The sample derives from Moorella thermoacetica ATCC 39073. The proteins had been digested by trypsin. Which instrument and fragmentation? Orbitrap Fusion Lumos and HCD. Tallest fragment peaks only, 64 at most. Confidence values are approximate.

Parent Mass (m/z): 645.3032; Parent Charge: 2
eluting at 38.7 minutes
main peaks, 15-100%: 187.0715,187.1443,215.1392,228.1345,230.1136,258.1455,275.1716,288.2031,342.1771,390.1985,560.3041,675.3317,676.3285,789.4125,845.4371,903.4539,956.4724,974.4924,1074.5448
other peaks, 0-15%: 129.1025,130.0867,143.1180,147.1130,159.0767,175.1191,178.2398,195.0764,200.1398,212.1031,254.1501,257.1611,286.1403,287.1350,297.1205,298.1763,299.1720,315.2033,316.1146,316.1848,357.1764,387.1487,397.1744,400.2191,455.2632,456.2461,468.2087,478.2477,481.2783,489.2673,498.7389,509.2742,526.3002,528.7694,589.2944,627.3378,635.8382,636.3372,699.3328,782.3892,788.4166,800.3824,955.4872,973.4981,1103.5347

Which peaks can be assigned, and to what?
159.0767 -> a2 | 175.1191 -> y1 | 187.0715 -> b2 | 258.1455 -> LSG internal | 288.2031 -> y2 | 299.1720 -> ANL internal | 316.1146 -> b3 | 387.1487 -> b4 | 589.2944 -> y5 | 676.3285 -> y6 | 789.4125 -> y7 | 903.4539 -> y8 | 956.4724 -> y9-H2O | 974.4924 -> y9 | 1103.5347 -> y10

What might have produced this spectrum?
DAEANLSGEDIR
Certainty: 99%
Other possibilities: none close
Probably mixed in: TLTQGIDAVDQK (2+), giving 147.1130 -> y1 | 215.1392 -> b2 | 275.1716 -> y2 | 316.1848 -> b3 | 390.1985 -> y3 | 489.2673 -> y4 | 560.3041 -> y5 | 675.3317 -> y6 | 788.4166 -> y7 | 845.4371 -> y8 | 973.4981 -> y9 | 1074.5448 -> y10